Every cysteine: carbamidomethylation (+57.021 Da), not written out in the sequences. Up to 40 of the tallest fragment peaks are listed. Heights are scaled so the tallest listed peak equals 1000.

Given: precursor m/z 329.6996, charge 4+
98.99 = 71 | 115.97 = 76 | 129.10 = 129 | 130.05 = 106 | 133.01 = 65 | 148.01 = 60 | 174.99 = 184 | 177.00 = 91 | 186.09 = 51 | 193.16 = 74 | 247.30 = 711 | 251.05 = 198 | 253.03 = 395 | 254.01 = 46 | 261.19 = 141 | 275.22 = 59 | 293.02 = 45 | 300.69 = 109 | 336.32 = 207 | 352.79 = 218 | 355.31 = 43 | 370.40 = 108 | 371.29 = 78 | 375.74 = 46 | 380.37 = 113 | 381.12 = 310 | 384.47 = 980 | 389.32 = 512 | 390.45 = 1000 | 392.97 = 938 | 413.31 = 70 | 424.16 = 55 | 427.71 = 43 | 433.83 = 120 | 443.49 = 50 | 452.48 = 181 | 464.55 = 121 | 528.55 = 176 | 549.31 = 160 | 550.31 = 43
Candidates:
  GKNIKIICKIE (confidence 0.99)
Modifications: only the fixed ones; Molecular formula: C58H106N16O16S; Mass error: -0.0 ppm; Matched intensity: 46%; Protein match: Pyruvate kinase (pyk1, Q10208); Position in protein: 239-249; Taxon: Schizosaccharomyces pombe; Precursor neutral mass: 1314.769 Da
Explained peaks: y_1 at 148.01, b_2 at 186.09, y_2 at 261.19, y_4 2+ at 275.22, b_9 3+ at 352.79, b_7 2+ at 384.47, y_3 at 389.32, b_10 3+ at 390.45, b_4 at 413.31, y_7 2+ at 452.48, b_8 2+ at 464.55, b_9 2+ at 528.55, y_4 at 549.31, y_4 13C at 550.31

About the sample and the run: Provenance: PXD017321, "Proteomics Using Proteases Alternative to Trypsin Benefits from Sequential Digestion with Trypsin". The sample was prepared from Schizosaccharomyces pombe OY26. Experimental condition: strain: oy26; material: whole cell lysate; extract: in-gel digest with GluC. Proteolytic enzyme: Glu-C. Which instrument and fragmentation? LTQ Orbitrap Elite and CID. MS2 resolution: low (0.5 m/z tolerance).